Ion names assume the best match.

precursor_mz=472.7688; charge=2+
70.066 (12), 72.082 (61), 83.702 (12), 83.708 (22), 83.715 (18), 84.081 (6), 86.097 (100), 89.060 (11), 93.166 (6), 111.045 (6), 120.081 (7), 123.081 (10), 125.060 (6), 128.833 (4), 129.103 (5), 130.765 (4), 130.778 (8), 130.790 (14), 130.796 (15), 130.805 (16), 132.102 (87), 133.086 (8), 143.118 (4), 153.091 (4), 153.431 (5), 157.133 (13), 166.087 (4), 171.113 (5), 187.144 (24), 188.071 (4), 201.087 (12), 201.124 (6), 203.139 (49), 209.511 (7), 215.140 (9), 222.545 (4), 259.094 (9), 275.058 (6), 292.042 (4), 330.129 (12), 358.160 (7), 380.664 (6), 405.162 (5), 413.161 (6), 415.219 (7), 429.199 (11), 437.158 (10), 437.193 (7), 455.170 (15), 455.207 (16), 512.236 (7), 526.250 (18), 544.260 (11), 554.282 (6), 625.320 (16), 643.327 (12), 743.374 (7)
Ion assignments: 132.10 -> y1 +L; 203.14 -> y2 +A; 215.14 -> b2 +TL; 415.22 -> b4 +AE; 544.26 -> b5 +E; 643.33 -> b6 +V; 526.25 -> b5-H2O; 625.32 -> b6-H2O; 187.14 -> a2; 143.12 -> internal-VA-CO; 171.11 -> internal-VA; 201.09 -> internal-AE; 259.09 -> internal-EE; 330.13 -> internal-AEE; 358.16 -> internal-EEV; 429.20 -> internal-AEEV; 72.08 -> imm V; 86.10 -> imm L/I
Rank 1: TLAEEVVAL
Probability: 99%
PTMs: none
Chemical formula: C42H73N9O15
Theoretical neutral mass: 943.5226 Da
Backbone bonds with an ion: 6 of 8

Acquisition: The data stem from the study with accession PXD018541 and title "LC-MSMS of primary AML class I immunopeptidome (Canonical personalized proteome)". This sample is of Homo sapiens origin. Recorded for this sample: material: leukemic blasts; clinical group: acute myeloid leukemia; extract: MHC class I peptides. Digestion enzyme: none used. Acquisition instrument: Q Exactive HF.